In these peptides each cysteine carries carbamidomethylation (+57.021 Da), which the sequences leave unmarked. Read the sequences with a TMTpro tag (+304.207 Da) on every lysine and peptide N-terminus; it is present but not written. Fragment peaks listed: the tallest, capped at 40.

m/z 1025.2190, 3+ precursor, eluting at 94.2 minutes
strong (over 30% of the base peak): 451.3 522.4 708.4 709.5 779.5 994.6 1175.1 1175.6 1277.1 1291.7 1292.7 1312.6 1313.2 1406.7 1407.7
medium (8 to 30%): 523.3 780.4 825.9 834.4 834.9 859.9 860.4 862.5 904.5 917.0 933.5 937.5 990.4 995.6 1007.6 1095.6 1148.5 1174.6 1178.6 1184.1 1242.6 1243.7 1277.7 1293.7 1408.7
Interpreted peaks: 451.3 is y1, 522.4 is y2, 523.3 is y2 13C, 708.4 is y3, 709.5 is y3 13C, 779.5 is y4, 780.4 is y4 13C, 825.9 is y14-NH3 2+ or y14-H2O 2+, 834.9 is y14 2+, 860.4 is b15 2+, 862.5 is b5, 917.0 is b16 2+, 933.5 is b6, 937.5 is y6, 990.4 is b17 2+, 994.6 is y7, 995.6 is y7 13C, 1095.6 is y8, 1148.5 is b21 2+, 1174.6 is b22-H2O 2+, 1178.6 is b9, 1184.1 is b22 2+, 1242.6 is y9, 1243.7 is y9 13C, 1277.1 is b23 2+, 1291.7 is b10, 1292.7 is b10 13C, 1312.6 is b24 2+, 1406.7 is b11, 1407.7 is b11 13C
Possible sequences: {"VEDTIASSAIDPSGAIFTGGTAWAK": "99%"}
PTMs: only the fixed ones
Elemental formula: C125[13C]14H219N29[15N]4O44
Calculated mass: 3072.6265 Da
Precursor error: +2.8 ppm
Matched intensity: 78%
Cleavages seen: 14 of 24
From protein: SD-repeat containing protein B domain-containing protein (KY5_0206c, A0A291Q152)
Location: 540-564
Taxon: Streptomyces formicae
Neutral mass: 3072.635 Da
Residues whose order the peaks leave open: V1-I5, S7-A9, P12-A15, G20-T21

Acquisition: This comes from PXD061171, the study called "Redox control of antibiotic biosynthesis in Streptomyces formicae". organism=Streptomyces formicae. The sample: material: whole-cell biomass; medium: SFM agar; time: 5 days growth. The digest was prepared with trypsin. Fragmentation was carried out by CID, with Orbitrap Eclipse as the instrument. Fragments were measured at unit resolution, so match them within 0.5 m/z.